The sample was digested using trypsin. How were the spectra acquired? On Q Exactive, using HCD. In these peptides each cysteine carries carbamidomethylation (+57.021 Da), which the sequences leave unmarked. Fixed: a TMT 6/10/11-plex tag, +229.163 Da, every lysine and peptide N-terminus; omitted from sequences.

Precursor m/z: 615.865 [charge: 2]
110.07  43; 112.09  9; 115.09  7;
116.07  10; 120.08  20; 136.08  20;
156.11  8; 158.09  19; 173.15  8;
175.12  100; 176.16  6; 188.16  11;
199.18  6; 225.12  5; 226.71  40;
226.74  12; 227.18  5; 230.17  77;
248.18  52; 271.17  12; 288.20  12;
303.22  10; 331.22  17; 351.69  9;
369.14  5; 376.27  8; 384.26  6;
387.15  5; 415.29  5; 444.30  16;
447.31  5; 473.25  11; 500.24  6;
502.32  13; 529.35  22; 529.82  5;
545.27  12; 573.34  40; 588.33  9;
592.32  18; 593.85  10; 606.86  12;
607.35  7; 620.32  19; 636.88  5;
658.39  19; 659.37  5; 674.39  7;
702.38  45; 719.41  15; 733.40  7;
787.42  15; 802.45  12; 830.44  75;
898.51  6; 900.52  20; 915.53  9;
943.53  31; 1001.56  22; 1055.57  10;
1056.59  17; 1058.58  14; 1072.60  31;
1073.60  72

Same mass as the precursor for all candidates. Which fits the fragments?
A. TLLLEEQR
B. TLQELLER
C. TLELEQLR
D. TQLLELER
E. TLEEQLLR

Chosen: E (TLEEQLLR). Compare the matched b and y ions: 6 for A, 7 for B, 10 for C, 5 for D and 12 for E.

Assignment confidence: confident
Peak assignments: immonium R-NH3 = 112.09 | y1-NH3 = 158.09 | y1 = 175.12 | int(LL-CO) = 199.18 | int(LL) = 227.18 | intact tag = 230.17 | y2-NH3 = 271.17 | y2 = 288.20 | a1 = 303.22 | b1 = 331.22 | int(EEQ-H2O) = 369.14 | y3-NH3 = 384.26 | int(EEQ) = 387.15 | b2 = 444.30 | int(LEEQ) = 500.24 | y4 = 529.35 | b3 = 573.34 | precursor-H2O++ = 606.86 | precursor-NH3++ = 607.35 | y5 = 658.39 | a4 = 674.39 | b4 = 702.38 | y6 = 787.42 | a5 = 802.45 | b5 = 830.44 | y7 = 900.52 | a6 = 915.53 | b6 = 943.53